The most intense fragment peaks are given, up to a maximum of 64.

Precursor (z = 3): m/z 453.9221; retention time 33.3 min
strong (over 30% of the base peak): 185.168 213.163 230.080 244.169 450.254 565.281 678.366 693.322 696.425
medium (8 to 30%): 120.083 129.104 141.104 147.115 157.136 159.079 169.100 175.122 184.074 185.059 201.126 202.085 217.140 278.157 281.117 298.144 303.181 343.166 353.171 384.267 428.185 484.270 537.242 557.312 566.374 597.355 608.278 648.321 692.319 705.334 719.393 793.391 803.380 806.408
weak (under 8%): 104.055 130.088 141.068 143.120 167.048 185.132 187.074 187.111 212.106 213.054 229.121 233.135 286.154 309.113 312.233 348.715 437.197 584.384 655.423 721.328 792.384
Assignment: (+57.02)-KVVISAPASGDMK (prob. 25%); or K(+57.02)VVISAPASGDMK (prob. 10%)
Neutral mass: 1358.744 Da
Interpreted peaks for the first candidate:
M immonium 104.055
y1-H2O 129.104
y1-NH3 130.088
y1 147.115
y2 278.157
y7^2 353.171
b3 384.267
y5 537.242
b5-H2O 566.374
b5 584.384
y6 608.278
b6 655.423
y7 705.334

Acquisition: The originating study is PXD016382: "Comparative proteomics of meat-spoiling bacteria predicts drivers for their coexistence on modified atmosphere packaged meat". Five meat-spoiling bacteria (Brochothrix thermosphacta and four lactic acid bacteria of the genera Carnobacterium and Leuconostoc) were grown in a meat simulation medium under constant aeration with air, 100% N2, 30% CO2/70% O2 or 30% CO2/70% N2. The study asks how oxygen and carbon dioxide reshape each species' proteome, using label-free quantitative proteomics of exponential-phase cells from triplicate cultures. The sample: material: bacterial cells; medium: meat simulation medium; time: exponential growth phase. Enzyme used for proteolysis: trypsin. Instrument: Q Exactive HF-X; fragmentation: HCD.